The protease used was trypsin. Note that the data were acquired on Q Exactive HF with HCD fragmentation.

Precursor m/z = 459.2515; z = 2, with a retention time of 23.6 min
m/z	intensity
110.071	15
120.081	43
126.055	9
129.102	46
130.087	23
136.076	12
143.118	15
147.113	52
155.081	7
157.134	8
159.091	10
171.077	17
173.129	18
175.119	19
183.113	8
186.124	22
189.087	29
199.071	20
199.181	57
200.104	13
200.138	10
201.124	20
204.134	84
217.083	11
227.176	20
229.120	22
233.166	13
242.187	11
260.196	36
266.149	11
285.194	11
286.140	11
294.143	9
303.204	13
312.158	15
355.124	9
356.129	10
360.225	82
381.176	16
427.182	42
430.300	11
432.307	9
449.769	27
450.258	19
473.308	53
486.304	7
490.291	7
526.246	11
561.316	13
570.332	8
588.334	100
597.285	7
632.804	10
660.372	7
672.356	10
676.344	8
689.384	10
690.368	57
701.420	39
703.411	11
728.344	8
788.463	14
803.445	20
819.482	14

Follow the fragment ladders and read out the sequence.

Precursor at m/z 459.2515 and 2+, hence neutral mass 916.488 Da.

y series, read from the C-terminus, starting from water plus a proton (19.018):
y1 147.113: +128.095 = K
y2 204.134: +57.021 = G
y3 303.204: +99.070 = V
y4 360.225: +57.021 = G
y5 473.308: +113.083 = L/I
y6 588.334: +115.026 = D
y7 701.420: +113.086 = L/I
Remaining mass between the last y ion and MH+: 216.08 = perhaps D + T, or E + S (order unknown)

Combined: <216.08>LDLGVGK. These steps give only the mass of each gap. Mass does not tell L from I, so L stands for either.

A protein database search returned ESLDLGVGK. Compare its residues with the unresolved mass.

ES weighs 216.075, for the gap of 216.08.
The whole peptide comes to 916.487 Da, against 916.488 measured.

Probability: 0.99
Fragment matches: 129.102 = y1-H2O+; 130.087 = y1-NH3+; 147.113 = y1+; 173.129 = int(SL-CO); 183.113 = int(SL-H2O); 186.124 = y2-H2O+; 189.087 = a2+; 199.071 = b2-H2O+; 201.124 = int(SL); 204.134 = y2+; 217.083 = b2+; 229.120 = int(LD); 285.194 = y3-H2O+; 286.140 = int(DLG); 303.204 = y3+; 312.158 = b3-H2O+; 360.225 = y4+; 427.182 = b4-H2O+; 473.308 = y5+; 588.334 = y6+; 597.285 = b6-H2O+; 701.420 = y7+